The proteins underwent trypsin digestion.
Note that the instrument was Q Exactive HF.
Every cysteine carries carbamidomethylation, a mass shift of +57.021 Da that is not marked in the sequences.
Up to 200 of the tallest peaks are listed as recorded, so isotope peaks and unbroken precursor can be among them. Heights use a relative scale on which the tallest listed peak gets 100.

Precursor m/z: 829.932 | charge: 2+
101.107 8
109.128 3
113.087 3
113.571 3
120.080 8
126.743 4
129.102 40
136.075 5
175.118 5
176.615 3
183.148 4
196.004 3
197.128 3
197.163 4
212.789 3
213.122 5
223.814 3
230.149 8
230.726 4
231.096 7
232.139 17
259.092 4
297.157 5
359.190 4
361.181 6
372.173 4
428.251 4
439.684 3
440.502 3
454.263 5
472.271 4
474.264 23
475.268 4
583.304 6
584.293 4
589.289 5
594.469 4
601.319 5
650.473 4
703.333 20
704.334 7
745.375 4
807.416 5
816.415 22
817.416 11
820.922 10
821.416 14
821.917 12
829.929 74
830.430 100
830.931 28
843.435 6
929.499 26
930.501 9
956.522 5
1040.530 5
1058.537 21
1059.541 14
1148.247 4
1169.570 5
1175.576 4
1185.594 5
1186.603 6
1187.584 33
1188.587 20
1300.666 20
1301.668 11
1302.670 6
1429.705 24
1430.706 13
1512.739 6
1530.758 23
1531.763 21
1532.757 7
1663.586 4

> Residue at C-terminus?
It is arginine (R).

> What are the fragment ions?
175.118 y_1, 232.139 y_2, 361.181 y_3, 474.264 y_4, 589.289 y_5, 703.333 y_6, 816.415 y_7, 929.499 y_8, 1058.537 y_9, 1187.584 y_10, 1300.666 y_11, 1429.705 y_12, 1530.758 y_13, 230.149 b_2, 359.190 b_3, 472.271 b_4, 601.319 b_5, 843.435 b_7, 956.522 b_8, 1185.594 b_10, 1040.530 y_9-H2O, 1169.570 y_10-H2O, 1512.739 y_13-H2O, 213.122 b_2-NH3, 454.263 b_4-H2O, 583.304 b_5-H2O, 584.293 b_5-NH3, 101.107 a_1, 820.922 parent-H2O 2+, 821.416 parent-NH3 2+, 829.929 parent 2+, 231.096 int(TE), 259.092 int(EE), 372.173 int(ELE), 475.268 y_4 isotope, 704.334 y_6 isotope, 817.416 y_7 isotope, 821.917 parent-NH3 2+ isotope, 830.430 parent 2+ isotope, 830.931 parent 2+ 2nd isotope, 930.501 y_8 isotope, 1059.541 y_9 isotope, 1186.603 b_10 isotope, 1188.587 y_10 isotope, 1301.668 y_11 isotope, 1302.670 y_11 2nd isotope, 1430.706 y_12 isotope, 1531.763 y_13 isotope, 1532.757 y_13 2nd isotope

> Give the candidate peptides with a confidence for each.
KTELEELLNDLEGR
Est. probability: 0.99

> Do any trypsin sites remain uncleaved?
1 (after K1).

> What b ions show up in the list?
b2, b3, b4, b5, b7, b8 and b10.